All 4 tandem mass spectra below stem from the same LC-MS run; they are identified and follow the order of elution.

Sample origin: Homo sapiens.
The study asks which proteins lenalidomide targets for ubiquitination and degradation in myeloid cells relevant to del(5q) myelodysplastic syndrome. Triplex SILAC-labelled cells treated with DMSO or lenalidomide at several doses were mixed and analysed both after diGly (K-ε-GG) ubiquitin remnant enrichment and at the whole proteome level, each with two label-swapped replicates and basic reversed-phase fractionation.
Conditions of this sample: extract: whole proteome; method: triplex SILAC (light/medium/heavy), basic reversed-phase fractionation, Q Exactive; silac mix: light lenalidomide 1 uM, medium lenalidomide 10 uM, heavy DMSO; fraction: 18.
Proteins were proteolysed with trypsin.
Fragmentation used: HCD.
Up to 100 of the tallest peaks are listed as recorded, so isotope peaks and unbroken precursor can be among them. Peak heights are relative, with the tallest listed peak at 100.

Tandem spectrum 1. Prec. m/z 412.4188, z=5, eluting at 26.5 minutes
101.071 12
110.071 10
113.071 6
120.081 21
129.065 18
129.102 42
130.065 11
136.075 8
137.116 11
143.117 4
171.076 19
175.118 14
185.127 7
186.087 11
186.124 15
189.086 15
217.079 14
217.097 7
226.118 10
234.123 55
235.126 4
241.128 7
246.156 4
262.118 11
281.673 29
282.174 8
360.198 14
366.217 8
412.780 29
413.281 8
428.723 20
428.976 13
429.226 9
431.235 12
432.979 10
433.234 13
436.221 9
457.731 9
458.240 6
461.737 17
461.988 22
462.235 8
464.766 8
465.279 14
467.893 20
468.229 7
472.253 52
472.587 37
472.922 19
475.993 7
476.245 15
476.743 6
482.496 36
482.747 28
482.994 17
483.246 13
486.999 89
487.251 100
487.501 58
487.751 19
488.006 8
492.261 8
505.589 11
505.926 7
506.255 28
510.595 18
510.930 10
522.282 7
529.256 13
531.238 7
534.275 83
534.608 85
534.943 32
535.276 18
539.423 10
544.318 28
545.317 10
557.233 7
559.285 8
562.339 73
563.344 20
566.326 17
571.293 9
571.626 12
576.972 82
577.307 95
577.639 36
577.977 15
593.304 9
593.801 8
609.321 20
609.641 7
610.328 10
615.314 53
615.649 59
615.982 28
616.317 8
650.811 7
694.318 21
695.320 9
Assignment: ITDKADTNRDRIDIANAR, 99%
Modified residues: none | Cleavages seen: 12 of 17 | Taxon: Homo sapiens
Peak annotations: [(175.12, "y1+"), (246.16, "y2+"), (360.20, "y3+"), (431.24, "y4+"), (464.77, "y8++"), (472.25, "y12+++"), (472.59, "y12+++ M+1"), (472.92, "y12+++ M+2"), (505.59, "b13+++"), (505.93, "b13+++ M+1"), (510.60, "y13+++"), (510.93, "y13+++ M+1"), (522.28, "y9++"), (534.28, "y14+++"), (534.61, "y14+++ M+1"), (534.94, "y14+++ M+2"), (535.28, "y14+++ M+3"), (544.32, "y5+"), (545.32, "y5+ M+1"), (576.97, "y15+++"), (577.31, "y15+++ M+1"), (577.64, "y15+++ M+2"), (577.98, "y15+++ M+3"), (615.31, "y16+++"), (615.65, "y16+++ M+1"), (615.98, "y16+++ M+2"), (616.32, "y16+++ M+3")]

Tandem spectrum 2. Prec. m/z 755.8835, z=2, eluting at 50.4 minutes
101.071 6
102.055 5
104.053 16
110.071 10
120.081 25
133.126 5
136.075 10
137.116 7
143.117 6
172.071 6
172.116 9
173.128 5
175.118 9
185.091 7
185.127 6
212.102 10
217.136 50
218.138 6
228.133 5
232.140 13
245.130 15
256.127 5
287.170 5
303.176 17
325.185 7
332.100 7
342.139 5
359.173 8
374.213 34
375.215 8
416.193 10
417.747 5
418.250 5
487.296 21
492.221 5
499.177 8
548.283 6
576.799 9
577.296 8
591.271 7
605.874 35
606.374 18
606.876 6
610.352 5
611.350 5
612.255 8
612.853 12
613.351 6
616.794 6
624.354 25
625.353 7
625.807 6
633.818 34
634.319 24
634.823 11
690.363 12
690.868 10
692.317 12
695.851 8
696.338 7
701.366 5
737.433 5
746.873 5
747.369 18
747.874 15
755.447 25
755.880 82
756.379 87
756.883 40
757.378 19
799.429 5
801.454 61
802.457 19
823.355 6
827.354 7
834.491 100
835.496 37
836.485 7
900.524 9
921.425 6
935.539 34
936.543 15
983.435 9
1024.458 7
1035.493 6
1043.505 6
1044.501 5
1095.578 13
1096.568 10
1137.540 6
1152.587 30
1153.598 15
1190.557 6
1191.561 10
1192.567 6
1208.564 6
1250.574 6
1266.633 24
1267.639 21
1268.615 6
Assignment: MLNGC(cam)TPLHLAAGR, 99%
Modified residues: carbamidomethylation on C5 | Cleavages seen: 13 of 13 | Taxon: Homo sapiens
Peak annotations: [(104.05, "imm M"), (110.07, "imm H"), (172.07, "int NG"), (175.12, "y1+"), (185.13, "int LA"), (217.14, "a2+"), (218.14, "a2+ M+1"), (228.13, "int LN"), (232.14, "y2+"), (245.13, "b2+"), (303.18, "y3+"), (332.10, "int NGC(cam)"), (359.17, "b3+"), (374.21, "y4+"), (375.22, "y4+ M+1"), (416.19, "b4+"), (417.75, "y8++"), (418.25, "y8++ M+1"), (487.30, "y5+"), (548.28, "y10++"), (576.80, "y11++"), (577.30, "y11++ M+1"), (624.35, "y6+"), (625.35, "y6+ M+1"), (633.82, "y12++"), (634.32, "y12++ M+1"), (634.82, "y12++ M+2"), (690.36, "y13++"), (690.87, "y13++ M+1"), (737.43, "y7+"), (746.87, "prec-H2O++"), (747.37, "prec-NH3++"), (747.87, "prec-NH3++ M+1"), (755.88, "prec++"), (756.38, "prec++ M+1"), (756.88, "prec++ M+2"), (757.38, "prec++ M+3"), (834.49, "y8+"), (835.50, "y8+ M+1"), (935.54, "y9+"), (936.54, "y9+ M+1"), (1024.46, "b9+"), (1095.58, "y10+"), (1137.54, "b10+"), (1152.59, "y11+"), (1153.60, "y11+ M+1"), (1191.56, "b11-NH3+"), (1192.57, "b11-NH3+ M+1"), (1266.63, "y12+"), (1267.64, "y12+ M+1")]

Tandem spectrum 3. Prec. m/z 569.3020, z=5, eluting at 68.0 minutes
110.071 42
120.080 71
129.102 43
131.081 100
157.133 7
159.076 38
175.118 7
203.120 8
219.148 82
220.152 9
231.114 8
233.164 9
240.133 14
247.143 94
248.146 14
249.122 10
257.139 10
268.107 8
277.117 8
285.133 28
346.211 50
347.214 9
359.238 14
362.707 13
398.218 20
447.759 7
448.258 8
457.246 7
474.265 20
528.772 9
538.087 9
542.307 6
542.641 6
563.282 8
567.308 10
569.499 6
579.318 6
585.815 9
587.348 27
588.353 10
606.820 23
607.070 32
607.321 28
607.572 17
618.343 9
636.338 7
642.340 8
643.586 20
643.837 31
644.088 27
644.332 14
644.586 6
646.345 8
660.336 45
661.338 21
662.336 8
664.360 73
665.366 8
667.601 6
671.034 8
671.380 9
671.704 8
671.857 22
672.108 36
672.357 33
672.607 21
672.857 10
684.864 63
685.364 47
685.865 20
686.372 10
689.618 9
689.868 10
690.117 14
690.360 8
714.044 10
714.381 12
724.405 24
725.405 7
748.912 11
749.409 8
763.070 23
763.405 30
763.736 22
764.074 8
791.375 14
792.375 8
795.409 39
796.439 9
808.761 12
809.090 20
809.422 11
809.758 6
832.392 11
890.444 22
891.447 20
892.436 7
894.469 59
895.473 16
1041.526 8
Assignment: SAIFHFESAVEKKPTFEVAHLDLAR, 99%
Modified residues: none | Cleavages seen: 17 of 24 | Taxon: Homo sapiens
Peak annotations: [(110.07, "imm H"), (120.08, "imm F"), (131.08, "a2+"), (159.08, "b2+"), (175.12, "y1+"), (359.24, "y3+"), (362.71, "y6++"), (398.22, "int IFH"), (447.76, "y8++"), (448.26, "y8++ M+1"), (474.27, "y4+"), (542.31, "y14+++"), (542.64, "y14+++ M+1"), (585.82, "y10++"), (587.35, "y5+"), (588.35, "y5+ M+1"), (618.34, "y16+++"), (636.34, "y11++"), (671.03, "y18+++"), (684.86, "y12++"), (685.36, "y12++ M+1"), (685.87, "y12++ M+2"), (686.37, "y12++ M+3"), (714.04, "y19+++"), (714.38, "y19+++ M+1"), (724.41, "y6+"), (725.41, "y6+ M+1"), (748.91, "y13++"), (749.41, "y13++ M+1"), (763.07, "y20+++"), (763.41, "y20+++ M+1"), (763.74, "y20+++ M+2"), (764.07, "y20+++ M+3"), (808.76, "y21+++"), (809.09, "y21+++ M+1"), (809.42, "y21+++ M+2"), (809.76, "y21+++ M+3"), (832.39, "b7+")]

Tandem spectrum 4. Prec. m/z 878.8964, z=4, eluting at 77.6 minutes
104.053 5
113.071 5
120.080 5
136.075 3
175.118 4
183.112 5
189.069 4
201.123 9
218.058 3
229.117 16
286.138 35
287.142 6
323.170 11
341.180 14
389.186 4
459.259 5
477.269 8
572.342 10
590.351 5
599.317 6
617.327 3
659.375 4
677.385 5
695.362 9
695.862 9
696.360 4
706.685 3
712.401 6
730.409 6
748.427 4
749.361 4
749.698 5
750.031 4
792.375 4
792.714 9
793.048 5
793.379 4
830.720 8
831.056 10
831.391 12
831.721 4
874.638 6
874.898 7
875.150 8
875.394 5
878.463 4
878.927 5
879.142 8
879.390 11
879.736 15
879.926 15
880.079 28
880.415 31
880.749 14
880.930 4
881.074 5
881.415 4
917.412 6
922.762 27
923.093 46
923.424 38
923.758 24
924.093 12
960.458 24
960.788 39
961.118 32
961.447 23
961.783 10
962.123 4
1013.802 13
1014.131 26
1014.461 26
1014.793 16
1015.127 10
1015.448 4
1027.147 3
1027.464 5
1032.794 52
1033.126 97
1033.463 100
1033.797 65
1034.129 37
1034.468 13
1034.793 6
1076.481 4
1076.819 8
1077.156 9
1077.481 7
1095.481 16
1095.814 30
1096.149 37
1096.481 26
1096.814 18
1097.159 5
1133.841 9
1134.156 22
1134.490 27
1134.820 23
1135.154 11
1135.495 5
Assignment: LDGMGC(cam)LEFDEERAQQEDALAQQAFEEARR, 99%
Modified residues: carbamidomethylation on C6 | Cleavages seen: 12 of 29 | Taxon: Homo sapiens
Peak annotations: [(104.05, "imm M"), (120.08, "imm F"), (175.12, "y1+"), (189.07, "int GM"), (201.12, "a2+"), (218.06, "int GC(cam)"), (229.12, "b2+"), (286.14, "b3+"), (287.14, "b3+ M+1"), (695.36, "y12++"), (695.86, "y12++ M+1"), (696.36, "y12++ M+2"), (749.36, "y19+++"), (749.70, "y19+++ M+1"), (750.03, "y19+++ M+2"), (792.38, "y20+++"), (792.71, "y20+++ M+1"), (793.05, "y20+++ M+2"), (793.38, "y20+++ M+3"), (830.72, "y21+++"), (831.06, "y21+++ M+1"), (831.39, "y21+++ M+2"), (831.72, "y21+++ M+3"), (874.64, "prec-NH3++++"), (922.76, "y23+++"), (923.09, "y23+++ M+1"), (923.42, "y23+++ M+2"), (923.76, "y23+++ M+3"), (960.46, "y24+++"), (960.79, "y24+++ M+1"), (961.12, "y24+++ M+2"), (961.45, "y24+++ M+3"), (1013.80, "y25+++"), (1014.13, "y25+++ M+1"), (1014.46, "y25+++ M+2"), (1014.79, "y25+++ M+3"), (1032.79, "y26+++"), (1033.13, "y26+++ M+1"), (1033.46, "y26+++ M+2"), (1033.80, "y26+++ M+3"), (1076.48, "y27+++"), (1076.82, "y27+++ M+1"), (1077.16, "y27+++ M+2"), (1077.48, "y27+++ M+3"), (1095.48, "y28+++"), (1095.81, "y28+++ M+1"), (1096.15, "y28+++ M+2"), (1096.48, "y28+++ M+3"), (1133.84, "y29+++")]